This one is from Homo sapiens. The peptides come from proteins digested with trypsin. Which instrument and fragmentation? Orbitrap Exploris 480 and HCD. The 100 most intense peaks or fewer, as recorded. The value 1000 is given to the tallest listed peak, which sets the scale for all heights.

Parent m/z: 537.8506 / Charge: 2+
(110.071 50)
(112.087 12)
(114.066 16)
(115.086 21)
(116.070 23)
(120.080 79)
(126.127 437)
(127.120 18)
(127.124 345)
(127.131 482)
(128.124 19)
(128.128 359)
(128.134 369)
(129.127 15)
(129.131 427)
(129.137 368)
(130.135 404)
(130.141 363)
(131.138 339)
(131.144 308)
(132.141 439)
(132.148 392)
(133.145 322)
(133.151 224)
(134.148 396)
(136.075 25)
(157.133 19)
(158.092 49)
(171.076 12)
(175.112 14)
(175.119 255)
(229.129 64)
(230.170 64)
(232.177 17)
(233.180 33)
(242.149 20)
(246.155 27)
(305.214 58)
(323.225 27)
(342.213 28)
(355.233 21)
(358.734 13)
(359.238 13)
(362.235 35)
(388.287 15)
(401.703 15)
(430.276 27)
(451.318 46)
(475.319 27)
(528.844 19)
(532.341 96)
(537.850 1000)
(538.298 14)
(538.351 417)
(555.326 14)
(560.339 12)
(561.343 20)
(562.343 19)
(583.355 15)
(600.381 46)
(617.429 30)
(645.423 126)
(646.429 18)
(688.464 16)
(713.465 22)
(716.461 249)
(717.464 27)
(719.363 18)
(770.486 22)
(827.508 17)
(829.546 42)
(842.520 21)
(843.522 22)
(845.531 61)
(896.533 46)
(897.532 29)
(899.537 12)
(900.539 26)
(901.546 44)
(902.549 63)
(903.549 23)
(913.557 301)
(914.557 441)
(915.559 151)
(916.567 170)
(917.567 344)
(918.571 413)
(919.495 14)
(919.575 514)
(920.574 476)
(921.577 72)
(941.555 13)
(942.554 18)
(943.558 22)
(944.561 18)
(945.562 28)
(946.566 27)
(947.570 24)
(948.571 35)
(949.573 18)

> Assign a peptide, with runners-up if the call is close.
1) (+304.21)-GIGLAIAR | 0.99

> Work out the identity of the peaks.
175.12  y1
246.16  y2
430.28  y4
600.38  y6
713.47  y7
362.24  b1
475.32  b2
532.34  b3
645.42  b4
716.46  b5
829.55  b6
158.09  y1-NH3
229.13  y2-NH3
342.21  y3-NH3
583.36  y6-NH3
617.43  a4
688.46  a5
528.84  prec-H2O 2+
537.85  prec 2+
242.15  internal-GLA
355.23  internal-IGLA
112.09  R-NH3 immonium
305.21  whole tag
126.13  tag reporter
127.12  tag reporter
127.12  tag reporter
127.13  tag reporter
128.12  tag reporter
128.13  tag reporter
128.13  tag reporter
129.13  tag reporter
129.13  tag reporter
129.14  tag reporter
130.14  tag reporter
130.14  tag reporter
131.14  tag reporter
131.14  tag reporter
132.14  tag reporter
132.15  tag reporter
133.15  tag reporter
133.15  tag reporter
134.15  tag reporter
538.35  prec 2+ 13C
646.43  b4 13C
717.46  b5 13C